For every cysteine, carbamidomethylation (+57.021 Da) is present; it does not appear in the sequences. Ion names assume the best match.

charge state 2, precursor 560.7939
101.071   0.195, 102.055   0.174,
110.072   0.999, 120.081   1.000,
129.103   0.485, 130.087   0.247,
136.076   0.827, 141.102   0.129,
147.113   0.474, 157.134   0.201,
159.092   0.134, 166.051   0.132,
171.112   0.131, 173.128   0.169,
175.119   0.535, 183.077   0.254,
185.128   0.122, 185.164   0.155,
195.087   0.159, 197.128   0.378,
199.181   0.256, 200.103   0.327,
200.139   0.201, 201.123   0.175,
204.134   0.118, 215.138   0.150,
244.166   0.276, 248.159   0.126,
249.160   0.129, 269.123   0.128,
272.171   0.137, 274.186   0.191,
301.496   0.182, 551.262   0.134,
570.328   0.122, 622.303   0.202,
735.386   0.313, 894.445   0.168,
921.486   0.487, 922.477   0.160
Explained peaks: y1 (147.113); y2 (244.166); y4 (551.262); y5 (622.303); y6 (735.386); y8 (921.486); b2 (200.103); b6 (570.328); y1-H2O (129.103); y1-NH3 (130.087); b2-NH3 (183.077); b3-H2O (269.123); imm(Q) (101.071); imm(F) (120.081)
Proposed peptide: AQSVIACFPK
Reliability: confident
Formula: C50H81N13O14S
Bonds covered: 6 of 9
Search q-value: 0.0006
Source protein: PAX3 and PAX7 binding protein 1 (PAXBP1, A0A8V0Y5P8)
Neutral mass: 1119.573 Da

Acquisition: Automated in-StageTip (PreOmics iST) lysis, reduction and alkylation at 95 °C, trypsin/LysC digestion; eukaryotic peptides fractionated into 8 high-pH reversed-phase fractions; nanoLC on uPAC micropillar columns, label-free DDA on Q Exactive HF-X. Enzyme: trypsin. Fragmentation was carried out by HCD.